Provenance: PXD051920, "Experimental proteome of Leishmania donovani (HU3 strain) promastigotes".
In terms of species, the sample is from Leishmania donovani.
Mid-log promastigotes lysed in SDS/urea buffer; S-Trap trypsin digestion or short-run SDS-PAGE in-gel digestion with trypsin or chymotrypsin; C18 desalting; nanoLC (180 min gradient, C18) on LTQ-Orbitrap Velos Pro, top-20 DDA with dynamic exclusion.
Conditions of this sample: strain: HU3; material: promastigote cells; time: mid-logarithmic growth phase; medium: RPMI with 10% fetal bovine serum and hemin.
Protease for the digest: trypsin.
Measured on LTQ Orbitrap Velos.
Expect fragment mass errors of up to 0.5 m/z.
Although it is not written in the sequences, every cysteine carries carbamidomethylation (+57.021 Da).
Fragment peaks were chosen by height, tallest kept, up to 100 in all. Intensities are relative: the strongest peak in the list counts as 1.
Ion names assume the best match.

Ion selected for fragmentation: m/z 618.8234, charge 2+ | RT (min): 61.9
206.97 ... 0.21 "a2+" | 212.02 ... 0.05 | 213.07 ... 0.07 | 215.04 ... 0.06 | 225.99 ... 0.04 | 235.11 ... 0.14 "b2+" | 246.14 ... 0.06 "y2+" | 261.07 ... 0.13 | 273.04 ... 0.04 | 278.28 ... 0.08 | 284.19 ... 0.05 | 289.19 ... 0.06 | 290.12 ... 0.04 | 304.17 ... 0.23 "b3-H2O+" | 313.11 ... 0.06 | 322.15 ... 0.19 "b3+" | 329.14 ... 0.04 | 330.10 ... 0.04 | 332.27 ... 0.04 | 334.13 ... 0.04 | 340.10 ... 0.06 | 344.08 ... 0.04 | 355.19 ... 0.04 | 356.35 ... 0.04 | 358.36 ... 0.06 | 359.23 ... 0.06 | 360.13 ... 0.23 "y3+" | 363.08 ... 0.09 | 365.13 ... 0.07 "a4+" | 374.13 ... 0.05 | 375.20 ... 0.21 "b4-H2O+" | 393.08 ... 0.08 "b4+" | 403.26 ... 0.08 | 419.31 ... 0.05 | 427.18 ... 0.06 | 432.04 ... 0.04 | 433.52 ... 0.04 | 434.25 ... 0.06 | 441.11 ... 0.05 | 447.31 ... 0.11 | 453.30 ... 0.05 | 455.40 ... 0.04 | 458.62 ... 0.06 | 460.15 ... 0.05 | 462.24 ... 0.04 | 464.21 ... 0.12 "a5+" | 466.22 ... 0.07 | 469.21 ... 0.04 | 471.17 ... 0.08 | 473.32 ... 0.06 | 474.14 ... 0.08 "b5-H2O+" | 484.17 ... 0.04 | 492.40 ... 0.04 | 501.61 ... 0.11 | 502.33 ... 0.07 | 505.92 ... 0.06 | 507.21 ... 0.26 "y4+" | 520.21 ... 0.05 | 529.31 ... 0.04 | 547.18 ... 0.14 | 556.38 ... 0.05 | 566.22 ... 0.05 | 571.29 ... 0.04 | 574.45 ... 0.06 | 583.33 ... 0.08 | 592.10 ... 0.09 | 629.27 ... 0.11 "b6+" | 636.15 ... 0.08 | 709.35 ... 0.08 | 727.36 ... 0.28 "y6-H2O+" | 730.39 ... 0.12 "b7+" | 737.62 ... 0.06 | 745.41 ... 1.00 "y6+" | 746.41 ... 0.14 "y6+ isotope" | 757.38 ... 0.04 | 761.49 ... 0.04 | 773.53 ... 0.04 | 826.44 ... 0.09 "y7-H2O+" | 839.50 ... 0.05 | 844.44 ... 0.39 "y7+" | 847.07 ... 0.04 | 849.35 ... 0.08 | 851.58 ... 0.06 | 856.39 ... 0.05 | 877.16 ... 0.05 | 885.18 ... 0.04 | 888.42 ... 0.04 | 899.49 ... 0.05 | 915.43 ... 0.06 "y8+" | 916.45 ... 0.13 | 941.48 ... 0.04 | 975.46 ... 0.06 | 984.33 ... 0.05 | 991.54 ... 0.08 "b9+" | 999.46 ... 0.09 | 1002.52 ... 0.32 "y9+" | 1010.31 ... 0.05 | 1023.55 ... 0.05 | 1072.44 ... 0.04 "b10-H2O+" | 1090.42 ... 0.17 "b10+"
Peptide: YASAVHTFNVK
Confidence: confident
PTMs: none
Monoisotopic mass: 1235.6299 Da
Error: +1.9 ppm
Explained intensity: 52%
From protein: Isopentenyl-diphosphate delta-isomerase (Type II), putative (CGC20_14125, A0A3Q8IQB4)